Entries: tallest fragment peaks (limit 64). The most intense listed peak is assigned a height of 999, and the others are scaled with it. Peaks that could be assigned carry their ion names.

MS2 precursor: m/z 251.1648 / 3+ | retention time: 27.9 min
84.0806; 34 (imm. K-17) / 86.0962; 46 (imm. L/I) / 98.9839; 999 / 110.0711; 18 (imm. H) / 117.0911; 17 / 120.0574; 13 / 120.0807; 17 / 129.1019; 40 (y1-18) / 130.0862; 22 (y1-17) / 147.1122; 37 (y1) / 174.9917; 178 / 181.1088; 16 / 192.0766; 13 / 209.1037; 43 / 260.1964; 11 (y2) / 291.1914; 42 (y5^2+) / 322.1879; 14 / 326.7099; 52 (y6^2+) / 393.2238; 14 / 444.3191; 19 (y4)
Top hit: VAHLALK (99%)
Chemical formula: C35H62N10O8 | Error: -3.5 ppm | Bonds covered: 5 of 6

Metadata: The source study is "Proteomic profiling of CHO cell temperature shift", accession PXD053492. Organism: Cricetulus griseus. Recorded for this sample: strain: CHO-K1 (monoclonal antibody producing); material: cells; medium: SFM-II; treatment: temperature shift to 31 °C. Proteins were subjected to digestion with trypsin. The measurements used Orbitrap Eclipse as the mass spectrometer and HCD for fragmentation.